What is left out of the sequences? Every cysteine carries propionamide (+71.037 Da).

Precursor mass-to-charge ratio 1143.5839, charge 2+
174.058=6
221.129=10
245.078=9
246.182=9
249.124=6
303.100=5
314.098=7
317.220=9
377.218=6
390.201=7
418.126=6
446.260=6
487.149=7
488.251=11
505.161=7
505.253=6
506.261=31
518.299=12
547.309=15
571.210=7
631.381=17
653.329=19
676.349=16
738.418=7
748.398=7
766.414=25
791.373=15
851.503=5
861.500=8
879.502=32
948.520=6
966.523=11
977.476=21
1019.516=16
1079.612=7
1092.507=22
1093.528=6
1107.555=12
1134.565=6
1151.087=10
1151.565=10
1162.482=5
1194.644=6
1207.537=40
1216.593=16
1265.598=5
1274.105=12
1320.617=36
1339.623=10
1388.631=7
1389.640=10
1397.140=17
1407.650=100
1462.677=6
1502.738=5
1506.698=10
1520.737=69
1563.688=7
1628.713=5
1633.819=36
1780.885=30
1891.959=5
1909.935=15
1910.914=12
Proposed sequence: TFKEFLLSLDDSVDETEAVK - very strong, 99%
Modified residues: none
Elemental formula: C102H160N22O37
Precursor mass error: +9.5 ppm
Backbone bonds with an ion: 16 of 19
Protein: Serrate RNA effector molecule homolog (SRRT, Q9BXP5)
Residues: 151-170
Organism: Homo sapiens
Precursor neutral mass: 2285.153 Da
Order taken from the database: T1-F2, S12-V13, V19-K20
Fragment assignments: 221.129 [a(2)], 245.078 [internal-DE], 246.182 [y(2)], 249.124 [b(2)], 317.220 [y(3)], 377.218 [b(3)], 390.201 [internal-EFL], 446.260 [y(4)], 488.251 [b(4)-H2O], 506.261 [b(4)], 518.299 [internal-KEFL], 547.309 [y(5)], 653.329 [b(5)], 676.349 [y(6)], 738.418 [a(6)], 748.398 [b(13)(2+)], 766.414 [b(6)], 791.373 [y(7)], 851.503 [a(7)], 861.500 [b(7)-H2O], 879.502 [b(7)], 948.520 [b(8)-H2O], 966.523 [b(8)], 977.476 [y(9)], 1019.516 [y(18)(2+)], 1079.612 [b(9)], 1092.507 [y(10)], 1134.565 [p-H2O(2+)], 1194.644 [b(10)], 1207.537 [y(11)], 1320.617 [y(12)], 1389.640 [y(13)-H2O], 1407.650 [y(13)], 1502.738 [y(14)-H2O], 1520.737 [y(14)], 1633.819 [y(15)], 1780.885 [y(16)], 1909.935 [y(17)]

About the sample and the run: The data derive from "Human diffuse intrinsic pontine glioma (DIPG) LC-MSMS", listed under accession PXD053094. Sample from Homo sapiens. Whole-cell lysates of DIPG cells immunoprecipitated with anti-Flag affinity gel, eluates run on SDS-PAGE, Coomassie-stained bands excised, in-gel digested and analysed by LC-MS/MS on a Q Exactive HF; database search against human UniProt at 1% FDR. Conditions of this sample: material: anti-Flag immunoprecipitate from whole-cell lysate; extract: Flag affinity pull-down, SDS-PAGE gel bands. Protease for the digest: trypsin. Run on Q Exactive HF, fragmented with HCD.